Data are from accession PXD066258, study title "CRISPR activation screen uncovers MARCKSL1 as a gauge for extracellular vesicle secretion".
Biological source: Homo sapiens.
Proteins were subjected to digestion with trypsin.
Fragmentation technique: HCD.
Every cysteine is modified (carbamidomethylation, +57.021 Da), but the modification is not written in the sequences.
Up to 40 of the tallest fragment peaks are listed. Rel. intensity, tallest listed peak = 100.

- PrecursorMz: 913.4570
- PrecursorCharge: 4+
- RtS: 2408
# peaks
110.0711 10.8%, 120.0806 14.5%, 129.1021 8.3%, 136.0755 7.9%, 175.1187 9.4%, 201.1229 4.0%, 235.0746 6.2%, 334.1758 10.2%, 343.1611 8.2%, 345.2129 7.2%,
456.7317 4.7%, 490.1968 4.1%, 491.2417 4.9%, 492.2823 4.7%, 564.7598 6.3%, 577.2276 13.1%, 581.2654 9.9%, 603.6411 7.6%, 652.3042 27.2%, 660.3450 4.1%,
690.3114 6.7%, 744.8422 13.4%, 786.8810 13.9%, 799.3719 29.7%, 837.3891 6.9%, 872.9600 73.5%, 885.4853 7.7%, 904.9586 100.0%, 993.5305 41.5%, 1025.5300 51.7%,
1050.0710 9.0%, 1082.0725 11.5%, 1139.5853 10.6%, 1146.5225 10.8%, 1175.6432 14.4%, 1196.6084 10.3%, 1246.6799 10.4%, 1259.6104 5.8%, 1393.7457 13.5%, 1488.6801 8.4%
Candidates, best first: {"HSQDLAFLSM(+15.99)LNDIAAVPATAM(+15.99)PFRGYAVLGGER": 0.90}
Molecular formula: C161H252N44O49S2; Monoisotopic mass: 3649.8021 Da; Error: -0.9 ppm; Bonds covered: 12 of 33; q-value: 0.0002; Precursor neutral mass: 3649.799 Da
Annotated peaks: {"110.0711": "Imm-H", "120.0806": "Imm-F", "136.0755": "Imm-Y", "175.1187": "y(1)", "201.1229": "int LS", "235.0746": "int SM(+15.99)", "334.1758": "int YAV", "343.1611": "int LND", "456.7317": "b(8)²⁺", "490.1968": "int M(+15.99)LND", "491.2417": "b(9)-H2O²⁺", "564.7598": "b(10)-H2O²⁺", "581.2654": "b(5)", "603.6411": "y(17)³⁺", "652.3042": "b(6)", "660.3450": "y(19)³⁺", "744.8422": "b(13)²⁺", "799.3719": "b(7)", "872.9600": "y(17)-CH4SO²⁺", "904.9586": "y(17)²⁺", "993.5305": "y(20)-CH4SO²⁺", "1025.5300": "y(20)²⁺", "1050.0710": "y(21)-CH4SO²⁺", "1082.0725": "y(21)²⁺", "1139.5853": "y(22)²⁺", "1146.5225": "b(10)", "1196.6084": "y(23)²⁺", "1259.6104": "b(11)", "1488.6801": "b(13)"}